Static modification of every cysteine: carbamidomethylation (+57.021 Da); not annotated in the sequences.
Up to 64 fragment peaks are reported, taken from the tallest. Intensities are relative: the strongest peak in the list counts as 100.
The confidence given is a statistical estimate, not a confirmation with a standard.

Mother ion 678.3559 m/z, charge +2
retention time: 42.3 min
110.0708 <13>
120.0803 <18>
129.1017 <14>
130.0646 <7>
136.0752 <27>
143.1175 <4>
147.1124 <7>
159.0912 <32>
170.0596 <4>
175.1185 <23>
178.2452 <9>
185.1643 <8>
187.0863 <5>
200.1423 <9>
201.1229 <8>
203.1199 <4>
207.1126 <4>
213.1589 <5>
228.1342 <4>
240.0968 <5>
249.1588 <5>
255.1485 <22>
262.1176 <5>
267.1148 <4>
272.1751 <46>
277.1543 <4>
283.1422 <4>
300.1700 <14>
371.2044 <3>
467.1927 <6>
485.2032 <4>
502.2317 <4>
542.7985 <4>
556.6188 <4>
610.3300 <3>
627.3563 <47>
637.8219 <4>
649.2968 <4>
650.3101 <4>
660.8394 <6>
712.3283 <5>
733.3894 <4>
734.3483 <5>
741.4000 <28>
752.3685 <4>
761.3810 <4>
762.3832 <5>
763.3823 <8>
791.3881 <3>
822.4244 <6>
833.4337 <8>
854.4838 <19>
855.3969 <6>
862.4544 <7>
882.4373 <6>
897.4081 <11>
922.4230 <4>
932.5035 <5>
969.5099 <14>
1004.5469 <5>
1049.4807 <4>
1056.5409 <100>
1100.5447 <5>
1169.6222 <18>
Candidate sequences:
  WLSDLNPNAGLR (0.99)
Modifications: none
Mass error: -1.5 ppm
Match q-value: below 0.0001
Stretches of unproven order: P7-L11
Fragment assignments: y10 (1056.5409); y6 (627.3563); a2 (272.1751); immonium W (159.0912); y7 (741.4000); y1 (175.1185); y8 (854.4838); y11 (1169.6222); y9 (969.5099); b2 (300.1700); int. LS (201.1229); b6-NH3 (712.3283); b4 (502.2317); int. LN (228.1342); int. PNA (283.1422); y6-NH3 (610.3300); y7^2 (371.2044)

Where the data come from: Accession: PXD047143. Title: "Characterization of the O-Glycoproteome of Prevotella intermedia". Organism(s): Prevotella intermedia ATCC 25611 = DSM 20706. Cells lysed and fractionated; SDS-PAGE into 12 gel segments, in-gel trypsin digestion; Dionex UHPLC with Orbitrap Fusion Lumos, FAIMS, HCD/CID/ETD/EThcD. Sample conditions: strain: ATCC 25611. The enzyme used for digestion was trypsin. These spectra were measured on Orbitrap Fusion Lumos.